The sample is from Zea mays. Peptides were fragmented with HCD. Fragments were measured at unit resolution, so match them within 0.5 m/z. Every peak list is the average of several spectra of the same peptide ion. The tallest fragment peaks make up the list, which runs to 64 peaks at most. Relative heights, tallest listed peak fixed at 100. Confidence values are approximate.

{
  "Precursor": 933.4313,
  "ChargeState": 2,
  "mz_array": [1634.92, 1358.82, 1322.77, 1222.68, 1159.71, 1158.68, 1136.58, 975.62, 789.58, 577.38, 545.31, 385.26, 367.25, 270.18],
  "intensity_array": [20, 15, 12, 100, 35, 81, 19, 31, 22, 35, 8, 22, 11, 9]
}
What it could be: {"AC[Carbamidomethyl]PDTVSC[Carbamidomethyl]ADVLALM[Oxidation]AR": "90%"}
Mods: carbamidomethylation on C2, carbamidomethylation on C8 and oxidation on M15
Share of listed intensity explained: 79%
Order not fixed by the main ion series: A1-C2, P3-T5, S7-C8, A9-D10, V11-L12, A13-R17
Fragment ions:
y5+: 577.38
y7+: 789.58
y9+: 975.62
y11+: 1222.68
y15+: 1634.92
b5+: 545.31
b11-H2O+: 1158.68
b11-H2O+ iso1: 1159.71